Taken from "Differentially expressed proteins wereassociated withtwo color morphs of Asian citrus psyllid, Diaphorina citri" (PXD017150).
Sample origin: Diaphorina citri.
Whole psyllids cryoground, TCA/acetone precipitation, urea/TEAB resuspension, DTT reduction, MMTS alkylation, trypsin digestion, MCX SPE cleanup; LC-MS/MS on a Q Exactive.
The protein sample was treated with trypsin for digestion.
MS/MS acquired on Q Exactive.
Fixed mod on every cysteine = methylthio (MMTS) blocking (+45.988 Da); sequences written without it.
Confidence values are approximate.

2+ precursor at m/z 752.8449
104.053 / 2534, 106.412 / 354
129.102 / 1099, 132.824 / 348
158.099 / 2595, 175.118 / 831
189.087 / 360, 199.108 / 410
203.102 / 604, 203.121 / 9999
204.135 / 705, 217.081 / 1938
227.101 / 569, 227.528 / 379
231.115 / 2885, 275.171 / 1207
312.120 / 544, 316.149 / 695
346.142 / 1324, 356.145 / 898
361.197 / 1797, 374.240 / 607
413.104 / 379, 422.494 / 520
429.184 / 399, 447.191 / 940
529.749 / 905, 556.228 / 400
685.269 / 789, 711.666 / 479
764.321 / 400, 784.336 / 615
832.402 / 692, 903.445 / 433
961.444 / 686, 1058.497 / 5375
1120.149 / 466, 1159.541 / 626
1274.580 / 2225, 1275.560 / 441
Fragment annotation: [(204.135, "y2 +GK"), (275.171, "y3 +A"), (374.240, "y4 +V"), (832.402, "y8"), (961.444, "y9 +E"), (1058.497, "y10 +P"), (529.749, "y10++"), (1159.541, "y11 +T"), (1274.580, "y12 +D"), (231.115, "b2 +MV"), (346.142, "b3 +D"), (447.191, "b4 +T"), (129.102, "y1-H2O"), (429.184, "b4-H2O"), (203.121, "a2"), (189.087, "int(DT-CO)"), (199.108, "int(TP)"), (217.081, "int(DT)"), (227.101, "int(PE)"), (316.149, "int(VDT)"), (356.145, "int(PEE)"), (685.269, "int(PEEAEE)"), (104.053, "imm M")]
Candidate: MVDTPEEAEEVAGK
Assignment confidence: almost certain, 99%
Mods: none
Elemental formula: C62H101N15O26S
Error: -0.7 ppm
Source protein: Succinate--CoA ligase [ADP-forming] subunit beta, mitochondrial (LOC103507361, A0A1S3CXT8)
Residues: 103-116
Observed mass: 1503.675 Da
Stretches of unproven order: M1-V2, E7-E10, G13-K14